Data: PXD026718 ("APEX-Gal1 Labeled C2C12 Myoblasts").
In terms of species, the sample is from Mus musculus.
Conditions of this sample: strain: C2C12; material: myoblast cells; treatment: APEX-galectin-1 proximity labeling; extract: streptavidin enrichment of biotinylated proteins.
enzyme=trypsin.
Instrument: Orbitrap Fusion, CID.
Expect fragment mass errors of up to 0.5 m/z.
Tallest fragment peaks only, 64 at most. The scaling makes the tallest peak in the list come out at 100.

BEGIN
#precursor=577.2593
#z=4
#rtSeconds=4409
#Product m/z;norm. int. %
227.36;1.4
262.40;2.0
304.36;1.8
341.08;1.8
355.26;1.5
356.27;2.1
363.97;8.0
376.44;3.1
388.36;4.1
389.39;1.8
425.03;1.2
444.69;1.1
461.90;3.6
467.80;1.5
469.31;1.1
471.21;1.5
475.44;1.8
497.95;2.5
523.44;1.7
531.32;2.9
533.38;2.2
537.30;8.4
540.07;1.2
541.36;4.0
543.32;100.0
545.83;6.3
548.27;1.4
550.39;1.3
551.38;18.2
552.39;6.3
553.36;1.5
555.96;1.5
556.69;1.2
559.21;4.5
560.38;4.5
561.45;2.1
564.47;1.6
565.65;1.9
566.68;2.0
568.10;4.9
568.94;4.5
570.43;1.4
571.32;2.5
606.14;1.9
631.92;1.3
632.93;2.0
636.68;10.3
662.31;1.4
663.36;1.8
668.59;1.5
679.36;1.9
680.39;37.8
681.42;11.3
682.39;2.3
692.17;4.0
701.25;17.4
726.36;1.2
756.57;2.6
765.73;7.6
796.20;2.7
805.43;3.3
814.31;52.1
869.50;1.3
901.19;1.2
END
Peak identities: {"363.97": "y5++", "388.36": "b2", "533.38": "b3-H2O", "537.30": "y12-H2O+++ or y12-NH3+++", "543.32": "y12+++", "551.38": "b3", "552.39": "b3 13C", "571.32": "y4-H2O", "636.68": "y9++", "680.39": "b4", "681.42": "b4 13C", "701.25": "y10++", "814.31": "y12++"}
Candidates:
  [TMT6plex]-GTYEPEEDWEDHREER [0.99]
PTMs: a TMT 6/10/11-plex tag on the N-terminus
Error: -0.2 ppm
Explained intensity: 70%
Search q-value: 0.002
Observed mass: 2305.008 Da
Order not shown by the fragments: G1-T2, P5-E6, D8-D11, H12-R16